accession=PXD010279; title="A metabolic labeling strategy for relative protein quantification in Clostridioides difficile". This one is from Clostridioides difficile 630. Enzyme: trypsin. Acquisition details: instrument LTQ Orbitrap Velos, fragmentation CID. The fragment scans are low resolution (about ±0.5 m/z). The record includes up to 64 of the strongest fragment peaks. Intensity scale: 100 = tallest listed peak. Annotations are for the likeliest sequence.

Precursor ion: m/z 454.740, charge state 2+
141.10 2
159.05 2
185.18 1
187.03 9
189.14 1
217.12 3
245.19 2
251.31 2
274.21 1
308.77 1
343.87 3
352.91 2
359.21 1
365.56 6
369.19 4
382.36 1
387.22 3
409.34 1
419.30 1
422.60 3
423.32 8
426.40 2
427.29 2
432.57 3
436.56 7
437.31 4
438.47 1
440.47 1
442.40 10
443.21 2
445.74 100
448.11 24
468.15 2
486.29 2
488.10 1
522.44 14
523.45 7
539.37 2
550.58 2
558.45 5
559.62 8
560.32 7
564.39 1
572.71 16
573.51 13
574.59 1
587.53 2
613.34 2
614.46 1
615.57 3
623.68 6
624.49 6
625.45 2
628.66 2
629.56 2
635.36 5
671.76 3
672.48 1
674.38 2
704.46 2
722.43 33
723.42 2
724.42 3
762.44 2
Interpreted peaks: 423.32 (y3); 522.44 (y4); 635.36 (y5); 722.43 (y6); 187.03 (b2); 387.22 (b4); 762.44 (b7); 704.46 (y6-H2O); 369.19 (b4-H2O); 468.15 (b5-H2O); 445.74 (precursor-H2O++); 523.45 (y4 isotope); 723.42 (y6 isotope)
Proposed peptides: {"GESIVFEK": "very high, 99%"}
PTMs: none | Theoretical neutral mass: 907.4651 Da | Intensity explained: 51% | Protein: ABC-type transport system, oligopeptide-family solute-binding protein (appA, Q183A6) | Organism: Clostridioides difficile